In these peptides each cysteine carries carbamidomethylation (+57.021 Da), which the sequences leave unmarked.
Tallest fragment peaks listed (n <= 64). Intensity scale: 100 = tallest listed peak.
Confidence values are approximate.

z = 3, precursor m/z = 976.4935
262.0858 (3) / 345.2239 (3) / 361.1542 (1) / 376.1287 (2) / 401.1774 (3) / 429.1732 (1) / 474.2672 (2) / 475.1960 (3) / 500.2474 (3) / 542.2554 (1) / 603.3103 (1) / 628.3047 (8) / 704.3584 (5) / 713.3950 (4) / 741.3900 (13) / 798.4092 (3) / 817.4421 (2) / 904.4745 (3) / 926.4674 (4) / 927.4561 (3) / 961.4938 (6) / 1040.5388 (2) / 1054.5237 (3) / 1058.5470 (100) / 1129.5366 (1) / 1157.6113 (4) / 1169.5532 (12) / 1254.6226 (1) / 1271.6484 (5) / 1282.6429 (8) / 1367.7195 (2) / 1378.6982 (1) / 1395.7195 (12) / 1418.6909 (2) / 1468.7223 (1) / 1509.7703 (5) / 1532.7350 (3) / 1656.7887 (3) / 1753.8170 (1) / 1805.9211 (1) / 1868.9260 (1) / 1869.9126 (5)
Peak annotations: 262.0858 is int(NM[+15.9949]); 345.2239 is y3; 361.1542 is int(M[+15.9949]NV); 376.1287 is int(NM[+15.9949]N); 401.1774 is b3; 429.1732 is int(GQQD); 474.2672 is y4; 475.1960 is int(NM[+15.9949]NV); 500.2474 is b4; 603.3103 is y5; 628.3047 is b5; 704.3584 is y6; 713.3950 is a6; 741.3900 is b6; 798.4092 is b7; 817.4421 is y7; 904.4745 is y8; 926.4674 is b8; 961.4938 is y9; 1040.5388 is y10-H2O; 1054.5237 is b9; 1058.5470 is y10; 1157.6113 is y11; 1169.5532 is b10; 1254.6226 is y12-NH3; 1271.6484 is y12; 1282.6429 is b11; 1367.7195 is a12; 1378.6982 is b12-NH3; 1395.7195 is b12; 1418.6909 is y13; 1509.7703 is b13; 1532.7350 is y14; 1656.7887 is b14; 1753.8170 is b15-NH3; 1805.9211 is b16-CH4SO; 1869.9126 is b16
Sequence: REDVQIGQQDLLNM[+15.9949]NVPGSITEEGIR
Estimated probability: 99%
Lower-ranked matches: -
Molecular formula: C121H203N37O45S
Error: +4.5 ppm
Matched intensity: 97%
Cleavages seen: 21 of 25
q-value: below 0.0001
Protein's organism: Sordaria macrospora

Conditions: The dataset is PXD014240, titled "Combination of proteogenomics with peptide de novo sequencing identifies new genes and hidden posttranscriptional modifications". The sample under study is from Sordaria macrospora. The sample: strain: R19027 (wild type); genotype: wild type; genome: PRJNA391581; material: mycelium; time: 7 days; medium: BMM liquid medium; method: trypsin digestion, pH 8. The proteins had been digested by trypsin.